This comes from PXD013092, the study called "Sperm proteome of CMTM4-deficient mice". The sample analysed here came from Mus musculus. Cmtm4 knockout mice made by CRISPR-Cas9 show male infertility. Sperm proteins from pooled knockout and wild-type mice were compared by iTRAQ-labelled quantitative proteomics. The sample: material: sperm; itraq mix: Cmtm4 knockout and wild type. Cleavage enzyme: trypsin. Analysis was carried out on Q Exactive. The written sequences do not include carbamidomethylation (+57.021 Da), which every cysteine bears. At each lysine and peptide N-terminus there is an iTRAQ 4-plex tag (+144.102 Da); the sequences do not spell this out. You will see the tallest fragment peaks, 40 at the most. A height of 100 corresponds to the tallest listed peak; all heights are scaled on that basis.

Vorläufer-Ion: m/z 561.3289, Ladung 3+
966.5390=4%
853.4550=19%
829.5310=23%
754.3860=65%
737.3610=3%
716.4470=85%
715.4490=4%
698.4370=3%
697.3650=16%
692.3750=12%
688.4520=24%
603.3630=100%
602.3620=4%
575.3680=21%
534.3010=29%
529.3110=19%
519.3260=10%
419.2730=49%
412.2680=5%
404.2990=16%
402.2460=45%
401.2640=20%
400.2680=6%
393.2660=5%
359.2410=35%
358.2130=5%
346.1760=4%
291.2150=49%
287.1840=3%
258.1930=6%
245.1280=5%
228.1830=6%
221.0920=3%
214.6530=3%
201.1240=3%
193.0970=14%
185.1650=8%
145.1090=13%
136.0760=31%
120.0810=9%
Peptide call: LTPFILVGYDQK
Probability correct: 99%
Modified residues: only the fixed ones
Calculated mass: 1680.9694 Da
Mass error: -2.7 ppm
Intensity explained: 87%
Cleavages seen: 10 of 11
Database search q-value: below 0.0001
Ion assignments:
966.5390=4% y7
853.4550=19% y6
829.5310=23% b6
754.3860=65% y5
737.3610=3% y5-NH3
716.4470=85% b5
715.4490=4% ?
698.4370=3% b5-H2O
697.3650=16% y4
692.3750=12% ?
688.4520=24% a5
603.3630=100% b4
602.3620=4% ?
575.3680=21% a4
534.3010=29% y3
529.3110=19% ?
519.3260=10% ?
419.2730=49% y2
412.2680=5% ?
404.2990=16% ?
402.2460=45% y2-NH3
401.2640=20% y2-H2O
400.2680=6% ?
393.2660=5% ?
359.2410=35% b2
358.2130=5% int. PFI
346.1760=4% int. TPF
291.2150=49% y1
287.1840=3% ?
258.1930=6% b1
245.1280=5% int. PF
228.1830=6% ?
221.0920=3% int. GY
214.6530=3% ?
201.1240=3% ?
193.0970=14% int. GY-CO
185.1650=8% ?
145.1090=13% cleaved tag
136.0760=31% Imm-Y
120.0810=9% Imm-F